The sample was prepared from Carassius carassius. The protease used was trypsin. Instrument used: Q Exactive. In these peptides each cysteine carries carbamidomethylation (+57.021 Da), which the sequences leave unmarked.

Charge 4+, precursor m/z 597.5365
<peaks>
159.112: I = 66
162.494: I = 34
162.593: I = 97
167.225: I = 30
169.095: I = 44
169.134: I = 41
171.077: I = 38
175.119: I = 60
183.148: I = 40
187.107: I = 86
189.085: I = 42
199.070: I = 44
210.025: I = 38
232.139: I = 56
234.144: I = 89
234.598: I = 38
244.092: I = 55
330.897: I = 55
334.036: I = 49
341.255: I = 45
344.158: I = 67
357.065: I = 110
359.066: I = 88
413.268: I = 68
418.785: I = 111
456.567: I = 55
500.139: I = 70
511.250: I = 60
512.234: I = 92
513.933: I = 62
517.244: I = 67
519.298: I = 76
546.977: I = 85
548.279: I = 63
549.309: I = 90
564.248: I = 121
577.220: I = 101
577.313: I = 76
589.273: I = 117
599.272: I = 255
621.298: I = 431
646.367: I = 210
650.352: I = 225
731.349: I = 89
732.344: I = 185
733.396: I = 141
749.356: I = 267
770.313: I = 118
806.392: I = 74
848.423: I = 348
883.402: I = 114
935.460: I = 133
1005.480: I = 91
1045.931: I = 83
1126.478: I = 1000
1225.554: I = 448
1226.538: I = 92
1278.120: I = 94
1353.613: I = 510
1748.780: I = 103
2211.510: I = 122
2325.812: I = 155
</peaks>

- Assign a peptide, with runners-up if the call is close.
  KMHDEEIQDVQVSVQSQQMK
Match probability: 99%

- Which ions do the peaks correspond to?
  159.112: internal VS-CO, 169.095: internal VS-H2O, 187.107: internal VS, 244.092: internal QD, 344.158: internal QSQ, 512.234: b4, 517.244: y4-NH3, 621.298: y5, 731.349: y6-H2O, 732.344: y6-NH3, 749.356: y6, 770.313: b6, 848.423: y7, 883.402: b7, 935.460: y8, 1126.478: b9, 1225.554: b10, 1353.613: b11

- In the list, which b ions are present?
  b4, b6, b7, b9, b10 and b11.

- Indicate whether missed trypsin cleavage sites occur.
  Yes: after K1 (1 in all).